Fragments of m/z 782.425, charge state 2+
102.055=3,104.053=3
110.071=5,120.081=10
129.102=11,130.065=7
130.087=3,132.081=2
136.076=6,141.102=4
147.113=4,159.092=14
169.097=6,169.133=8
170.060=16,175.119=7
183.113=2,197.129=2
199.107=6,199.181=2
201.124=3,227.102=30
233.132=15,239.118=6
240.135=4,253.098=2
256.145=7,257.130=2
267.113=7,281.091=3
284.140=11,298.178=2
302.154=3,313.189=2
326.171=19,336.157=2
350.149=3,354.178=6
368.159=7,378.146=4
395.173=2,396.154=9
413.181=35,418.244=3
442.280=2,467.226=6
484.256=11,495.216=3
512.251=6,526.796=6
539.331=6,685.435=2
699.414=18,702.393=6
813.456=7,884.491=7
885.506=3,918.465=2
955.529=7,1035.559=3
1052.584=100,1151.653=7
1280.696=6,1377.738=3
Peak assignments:
* 175.119 = y1
* 418.244 = y4
* 699.414 = y7
* 813.456 = y8
* 884.491 = y9
* 955.529 = y10
* 1052.584 = y11
* 526.796 = y11²⁺
* 1151.653 = y12
* 1280.696 = y13
* 1377.738 = y14
* 284.140 = b2
* 413.181 = b3
* 512.251 = b4
* 1035.559 = y11-NH3
* 395.173 = b3-H2O
* 256.145 = a2
* 484.256 = a4
* 141.102 = int(PA-CO)
* 169.097 = int(PA)
* 169.133 = int(VP-CO)
* 197.129 = int(VP)
* 199.107 = int(PE-CO)
* 227.102 = int(PE)
* 240.135 = int(PAA)
* 326.171 = int(PEV)
* 354.178 = int(PAAN)
* 102.055 = Imm-E
* 159.092 = Imm-W
What it could be:
1) WPEVPAANPALTAAR [0.90]
Mods: none
Theoretical neutral mass: 1562.8205 Da
Matched intensity: 68%
Backbone bonds with an ion: 10 of 14
Protein match: Leucine--tRNA ligase, cytoplasmic (leu-6, P10857)
Protein positions: 929-943
Taxon: Neurospora crassa
Observed mass: 1562.835 Da

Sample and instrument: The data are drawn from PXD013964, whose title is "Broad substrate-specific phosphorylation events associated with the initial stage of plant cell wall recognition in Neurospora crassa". This sample is of Neurospora crassa origin. The sample: strain: FGSC 2489; genotype: wild type; medium: Vogel's salts, pre-grown on 2% sucrose; treatment: glucomannodextrins; dose: 2 mM; time: 2 minute. Peptides were generated by digestion with trypsin. Which instrument? Q Exactive.